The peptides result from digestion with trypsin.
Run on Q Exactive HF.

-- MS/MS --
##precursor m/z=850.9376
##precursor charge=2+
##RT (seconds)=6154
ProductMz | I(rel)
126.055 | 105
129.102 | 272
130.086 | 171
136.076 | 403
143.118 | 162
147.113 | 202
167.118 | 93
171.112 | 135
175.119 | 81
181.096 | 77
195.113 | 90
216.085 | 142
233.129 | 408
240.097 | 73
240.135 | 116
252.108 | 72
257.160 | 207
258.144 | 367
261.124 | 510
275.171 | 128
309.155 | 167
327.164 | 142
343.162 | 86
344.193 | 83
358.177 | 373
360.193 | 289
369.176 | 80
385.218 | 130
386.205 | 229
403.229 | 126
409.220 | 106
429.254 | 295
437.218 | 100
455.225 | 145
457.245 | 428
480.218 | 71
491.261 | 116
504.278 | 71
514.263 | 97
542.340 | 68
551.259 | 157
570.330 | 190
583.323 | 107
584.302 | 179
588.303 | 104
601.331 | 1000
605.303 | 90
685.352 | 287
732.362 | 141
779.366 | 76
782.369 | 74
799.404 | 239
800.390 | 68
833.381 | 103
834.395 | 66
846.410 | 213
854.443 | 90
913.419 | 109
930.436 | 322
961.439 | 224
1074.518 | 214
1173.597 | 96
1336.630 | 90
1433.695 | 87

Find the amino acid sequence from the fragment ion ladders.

The precursor ion at m/z 850.9376 carries charge 2+, so its neutral mass is 1699.861 Da.

We read the y series from the C-terminus, starting from water plus a proton (19.018):
y1 147.113: +128.095 = K
y2 275.171: +128.058 = Q
y3 403.229: +128.058 = Q
y4 504.278: +101.049 = T
y5 601.331: +97.053 = P
y6 732.362: +131.031 = M
y7 846.410: +114.048 = N
y8 961.439: +115.029 = D
y9 1074.518: +113.079 = L/I
y10 1173.597: +99.079 = V
y12 1433.695: +260.098 = maybe E + M, or P + Y; order not shown
Last y ion to MH+: 267.17 = residues left unassigned

That gives {267.17}{260.098}VLDNMPTQQK; these steps do not settle the rest. Any L could be I.

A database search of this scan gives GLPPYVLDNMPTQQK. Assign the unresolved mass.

GLP accounts for the 267.17 gap (calc. 267.158).
PY accounts for the 260.098 gap (calc. 260.116).
Its calculated mass is 1699.860 Da, and the precursor gives 1699.861.

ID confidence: 99%
Fragment assignments: [(601.331, "y5"), (457.245, "PPYV internal"), (136.076, "Y immonium"), (358.177, "PPY internal"), (258.144, "y2-NH3"), (360.193, "PYV internal"), (685.352, "PPYVLD internal"), (129.102, "y1-H2O"), (386.205, "y3-NH3"), (961.439, "y8"), (1074.518, "y9"), (846.410, "y7"), (257.160, "y2-H2O"), (147.113, "y1"), (570.330, "PPYVL internal"), (584.302, "y5-NH3"), (130.086, "y1-NH3"), (309.155, "PTQ-H2O internal"), (143.118, "a2"), (455.225, "PTQQ internal"), (327.164, "PTQ internal"), (732.362, "y6"), (171.112, "b2"), (385.218, "y3-H2O"), (275.171, "y2"), (403.229, "y3"), (583.323, "y5-H2O"), (588.303, "PYVLD internal"), (1173.597, "y10"), (1336.630, "y11"), (1433.695, "y12"), (343.162, "LDN internal"), (504.278, "y4")]